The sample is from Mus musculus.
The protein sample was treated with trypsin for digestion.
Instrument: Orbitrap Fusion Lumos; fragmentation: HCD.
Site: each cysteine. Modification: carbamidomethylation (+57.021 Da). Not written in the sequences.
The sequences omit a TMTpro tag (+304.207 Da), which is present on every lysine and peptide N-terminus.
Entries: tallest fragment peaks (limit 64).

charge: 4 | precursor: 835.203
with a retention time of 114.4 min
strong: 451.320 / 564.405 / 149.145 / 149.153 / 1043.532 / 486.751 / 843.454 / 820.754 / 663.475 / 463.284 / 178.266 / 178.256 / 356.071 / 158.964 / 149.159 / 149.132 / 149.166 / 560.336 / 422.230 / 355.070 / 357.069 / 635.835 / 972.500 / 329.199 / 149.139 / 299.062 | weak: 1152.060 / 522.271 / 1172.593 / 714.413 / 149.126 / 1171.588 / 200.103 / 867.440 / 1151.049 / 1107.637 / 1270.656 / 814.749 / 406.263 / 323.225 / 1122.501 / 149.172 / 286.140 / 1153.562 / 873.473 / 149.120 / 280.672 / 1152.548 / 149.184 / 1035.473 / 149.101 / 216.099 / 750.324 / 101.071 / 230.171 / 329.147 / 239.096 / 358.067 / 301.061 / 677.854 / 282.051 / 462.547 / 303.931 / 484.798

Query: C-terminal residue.
Lysine (K)

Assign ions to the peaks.
y1 (451.320), y2 (564.405), y3 (663.475), y7 (1107.637), b1 (406.263), b2 (463.284), b3 (560.336), b5 (714.413), b6 (843.454), b7 (972.500), b8 (1043.532), b9 (1171.588), b10 (1270.656), ADV internal (286.140), EAQ internal (329.147), immonium Q (101.071), b9 iso1 (1172.593)

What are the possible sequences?
TGPPGEEAQVTSQFIADVVDNSQVIK
Match probability: 0.99

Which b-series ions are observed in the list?
b1, b2, b3, b5, b6, b7, b8, b9 and b10.